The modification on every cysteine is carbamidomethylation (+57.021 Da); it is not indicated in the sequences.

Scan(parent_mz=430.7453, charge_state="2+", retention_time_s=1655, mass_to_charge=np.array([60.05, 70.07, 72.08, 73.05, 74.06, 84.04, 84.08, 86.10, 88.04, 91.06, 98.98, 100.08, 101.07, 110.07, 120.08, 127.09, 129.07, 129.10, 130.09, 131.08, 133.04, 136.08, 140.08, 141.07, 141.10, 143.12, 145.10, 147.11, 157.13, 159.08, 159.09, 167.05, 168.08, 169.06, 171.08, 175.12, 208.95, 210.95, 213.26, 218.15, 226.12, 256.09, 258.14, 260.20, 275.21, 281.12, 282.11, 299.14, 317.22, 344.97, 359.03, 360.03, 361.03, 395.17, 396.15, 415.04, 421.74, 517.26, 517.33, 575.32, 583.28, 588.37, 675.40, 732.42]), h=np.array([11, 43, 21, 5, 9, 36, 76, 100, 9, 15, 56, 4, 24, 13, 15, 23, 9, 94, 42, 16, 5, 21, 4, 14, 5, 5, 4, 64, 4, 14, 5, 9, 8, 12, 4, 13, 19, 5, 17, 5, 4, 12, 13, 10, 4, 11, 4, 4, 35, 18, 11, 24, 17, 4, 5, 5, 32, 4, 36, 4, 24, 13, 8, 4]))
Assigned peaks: 147.11 [y1+ +K], 260.20 [y2+ +L], 317.22 [y3+ +G], 517.33 [y5+ +SL], 588.37 [y6+ +A], 675.40 [y7+ +S], 732.42 [y8+ +G], 129.10 [y1-H2O+], 130.09 [y1-NH3+], 168.08 [b2-H2O+], 169.06 [b2-NH3+], 256.09 [b3-NH3+], 583.28 [b7-H2O+], 101.07 [a1+], 421.74 [parent-H2O++], 258.14 [internal-SLG], 60.05 [imm(S)], 84.04 [imm(Q-NH3)], 84.08 [imm(K-NH3)], 86.10 [imm(L/I)]
Proposed peptide: QGSASLGLK (very strong, 99%)
Mods: none | Formula: C36H65N11O13 | Mass error: -0.3 ppm | Taxon: Dreissena polymorpha | Neutral mass: 859.476 Da | Stretches of unproven order: S5-L6

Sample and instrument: Source organism: Dreissena polymorpha. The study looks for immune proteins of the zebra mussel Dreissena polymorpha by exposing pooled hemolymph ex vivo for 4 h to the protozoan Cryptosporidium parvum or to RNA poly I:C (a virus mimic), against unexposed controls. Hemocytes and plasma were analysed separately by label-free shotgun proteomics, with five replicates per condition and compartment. Proteolysis: trypsin. Spectra from Q Exactive HF.